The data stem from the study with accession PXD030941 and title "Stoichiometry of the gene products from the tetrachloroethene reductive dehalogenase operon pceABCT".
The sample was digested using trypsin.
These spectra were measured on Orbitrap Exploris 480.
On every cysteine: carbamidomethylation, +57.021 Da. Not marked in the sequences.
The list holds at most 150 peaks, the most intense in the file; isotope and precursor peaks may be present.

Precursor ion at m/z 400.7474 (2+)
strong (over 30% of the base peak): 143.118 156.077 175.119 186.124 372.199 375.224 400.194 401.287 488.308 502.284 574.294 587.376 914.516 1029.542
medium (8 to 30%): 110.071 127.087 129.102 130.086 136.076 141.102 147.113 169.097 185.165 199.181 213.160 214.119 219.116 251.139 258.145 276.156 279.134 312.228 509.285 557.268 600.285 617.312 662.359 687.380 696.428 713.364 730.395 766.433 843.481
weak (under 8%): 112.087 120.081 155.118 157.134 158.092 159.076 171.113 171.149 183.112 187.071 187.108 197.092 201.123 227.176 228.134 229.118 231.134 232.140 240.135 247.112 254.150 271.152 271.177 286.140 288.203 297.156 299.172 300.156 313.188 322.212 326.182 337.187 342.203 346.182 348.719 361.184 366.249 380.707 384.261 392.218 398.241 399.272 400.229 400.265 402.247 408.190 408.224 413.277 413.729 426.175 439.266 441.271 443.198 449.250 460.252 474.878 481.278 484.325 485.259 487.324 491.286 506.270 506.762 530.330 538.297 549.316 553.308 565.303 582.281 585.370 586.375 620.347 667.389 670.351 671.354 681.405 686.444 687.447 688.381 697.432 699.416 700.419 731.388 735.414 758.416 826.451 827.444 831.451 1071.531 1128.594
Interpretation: NVVLVEK
Confidence: secure, 99%
Modified residues: none; Formula: C36H65N9O11; Mass error: -0.1 ppm; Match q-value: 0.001; Residues the ladder does not order: none
Labelled peaks: y1-H2O (129.102), y1-NH3 (130.086), y1 (147.113), a2 (186.124), b2-NH3 (197.092), b2 (214.119), y2-H2O (258.145), y2 (276.156), internal-VVL (312.228), b3 (313.188), internal-LVE (342.203), y3 (375.224), internal-VLVE (441.271), y4 (488.308), y5 (587.376), y6 (686.444), y6 iso1 (687.447)